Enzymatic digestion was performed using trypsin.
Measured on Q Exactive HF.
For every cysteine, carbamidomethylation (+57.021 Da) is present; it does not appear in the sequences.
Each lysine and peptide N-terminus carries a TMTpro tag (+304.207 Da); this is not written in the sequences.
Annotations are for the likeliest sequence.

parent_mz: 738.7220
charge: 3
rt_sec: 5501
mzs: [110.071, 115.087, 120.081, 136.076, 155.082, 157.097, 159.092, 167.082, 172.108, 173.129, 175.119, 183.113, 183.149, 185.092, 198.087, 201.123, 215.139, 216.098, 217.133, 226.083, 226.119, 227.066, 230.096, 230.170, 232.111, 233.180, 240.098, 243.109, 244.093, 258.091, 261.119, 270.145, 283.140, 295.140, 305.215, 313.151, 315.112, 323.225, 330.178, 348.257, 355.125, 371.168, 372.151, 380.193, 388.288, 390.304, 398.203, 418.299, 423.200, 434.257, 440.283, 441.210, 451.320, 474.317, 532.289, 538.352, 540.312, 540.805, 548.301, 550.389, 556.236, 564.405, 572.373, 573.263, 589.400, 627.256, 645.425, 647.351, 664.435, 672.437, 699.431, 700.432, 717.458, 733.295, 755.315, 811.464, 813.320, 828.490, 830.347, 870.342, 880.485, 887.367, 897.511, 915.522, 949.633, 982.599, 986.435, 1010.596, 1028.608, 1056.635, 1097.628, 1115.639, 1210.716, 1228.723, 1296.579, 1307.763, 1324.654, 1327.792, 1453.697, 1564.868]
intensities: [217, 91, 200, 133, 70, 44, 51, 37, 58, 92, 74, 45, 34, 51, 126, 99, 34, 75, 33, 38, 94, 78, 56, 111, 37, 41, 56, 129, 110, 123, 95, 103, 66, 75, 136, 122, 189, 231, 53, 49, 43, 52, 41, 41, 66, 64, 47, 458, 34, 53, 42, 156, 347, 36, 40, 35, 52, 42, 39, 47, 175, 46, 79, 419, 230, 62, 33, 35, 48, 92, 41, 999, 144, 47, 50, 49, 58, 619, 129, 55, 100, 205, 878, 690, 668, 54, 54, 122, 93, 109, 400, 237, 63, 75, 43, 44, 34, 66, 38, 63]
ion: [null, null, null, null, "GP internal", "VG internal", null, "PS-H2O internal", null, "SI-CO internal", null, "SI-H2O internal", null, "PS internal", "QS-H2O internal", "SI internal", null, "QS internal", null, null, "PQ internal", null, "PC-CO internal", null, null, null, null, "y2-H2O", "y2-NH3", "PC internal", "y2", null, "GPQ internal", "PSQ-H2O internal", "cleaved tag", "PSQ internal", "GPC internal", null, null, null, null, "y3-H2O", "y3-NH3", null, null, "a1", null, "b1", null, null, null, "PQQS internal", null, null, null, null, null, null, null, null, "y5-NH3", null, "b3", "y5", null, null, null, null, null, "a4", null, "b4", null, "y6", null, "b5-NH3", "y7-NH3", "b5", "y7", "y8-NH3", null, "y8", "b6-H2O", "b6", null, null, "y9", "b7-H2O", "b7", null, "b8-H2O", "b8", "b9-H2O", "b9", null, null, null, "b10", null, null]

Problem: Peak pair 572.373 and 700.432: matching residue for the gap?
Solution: The step is 128.059; glutamine (Q) has residue mass 128.059 and matches it.

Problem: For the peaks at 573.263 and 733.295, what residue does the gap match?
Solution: The difference is 160.032, which corresponds to cysteine (C) with carbamidomethylation, residue mass 160.031.

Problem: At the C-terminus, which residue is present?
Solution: N = asparagine.

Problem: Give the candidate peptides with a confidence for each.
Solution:
- IGPQQSISLVGPCPSQQN 99%

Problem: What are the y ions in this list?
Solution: y2, y5, y6, y7, y8 and y9.

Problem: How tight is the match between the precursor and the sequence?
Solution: Calc. m/z 738.7218, error +0.3 ppm.

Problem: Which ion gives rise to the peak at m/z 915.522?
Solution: m/z 915.522 is b6: the first 6 residues (IGPQQS), charge 1+.